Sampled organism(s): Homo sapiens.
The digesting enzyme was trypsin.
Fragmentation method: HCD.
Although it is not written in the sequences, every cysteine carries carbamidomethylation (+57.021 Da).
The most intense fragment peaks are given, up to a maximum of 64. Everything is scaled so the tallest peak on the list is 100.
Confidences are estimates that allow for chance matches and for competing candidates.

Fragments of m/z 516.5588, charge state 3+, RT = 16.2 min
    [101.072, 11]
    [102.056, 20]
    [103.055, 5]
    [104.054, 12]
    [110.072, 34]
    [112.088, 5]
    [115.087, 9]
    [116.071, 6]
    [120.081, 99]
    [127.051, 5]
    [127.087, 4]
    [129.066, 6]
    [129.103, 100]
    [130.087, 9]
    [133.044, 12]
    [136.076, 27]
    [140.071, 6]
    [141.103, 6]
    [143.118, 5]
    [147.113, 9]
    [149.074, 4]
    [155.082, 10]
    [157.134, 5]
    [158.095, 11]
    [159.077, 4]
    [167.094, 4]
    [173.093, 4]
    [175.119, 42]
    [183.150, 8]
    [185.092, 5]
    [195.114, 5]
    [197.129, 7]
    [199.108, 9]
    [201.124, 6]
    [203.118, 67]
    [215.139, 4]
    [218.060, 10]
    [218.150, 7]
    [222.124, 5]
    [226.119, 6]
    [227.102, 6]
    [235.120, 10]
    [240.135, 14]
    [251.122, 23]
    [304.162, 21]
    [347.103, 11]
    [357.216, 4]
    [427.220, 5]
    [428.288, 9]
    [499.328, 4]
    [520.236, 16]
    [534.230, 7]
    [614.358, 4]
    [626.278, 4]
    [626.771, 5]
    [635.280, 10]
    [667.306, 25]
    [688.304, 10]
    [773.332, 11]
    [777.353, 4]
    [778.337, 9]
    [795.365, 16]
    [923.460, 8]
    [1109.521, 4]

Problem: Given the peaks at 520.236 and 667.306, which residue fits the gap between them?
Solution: Peak-to-peak difference 147.070; matches phenylalanine (F), residue mass 147.068.

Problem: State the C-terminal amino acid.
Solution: Arginine, symbol R.

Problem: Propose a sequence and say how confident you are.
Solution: FMCGEKQFSEER
Certainty: 0.99

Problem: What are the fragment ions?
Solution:
- 101.072: immonium Q
- 102.056: immonium E
- 104.054: immonium M
- 112.088: immonium R-NH3
- 120.081: immonium F
- 133.044: immonium C(cam)
- 158.095: y1-NH3
- 175.119: y1
- 251.122: a2
- 304.162: y2
- 347.103: internal-CGE
- 520.236: y4
- 626.278: y10-H2O^2
- 626.771: y10-NH3^2
- 635.280: y10^2
- 667.306: y5
- 777.353: y6-H2O
- 778.337: y6-NH3
- 795.365: y6
- 923.460: y7
- 1109.521: y9

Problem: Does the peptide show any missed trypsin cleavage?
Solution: Yes, 1; the enzyme did not cut after K6.

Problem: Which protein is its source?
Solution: Flap endonuclease 1 (FEN1, P39748), residues 309 to 320.

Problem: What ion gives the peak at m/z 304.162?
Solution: For m/z 304.162, the assignment is y2: the last 2 residues (ER), charge 1+.

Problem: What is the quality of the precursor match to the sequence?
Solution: The error is +0.1 ppm, given a calculated m/z of 516.5588.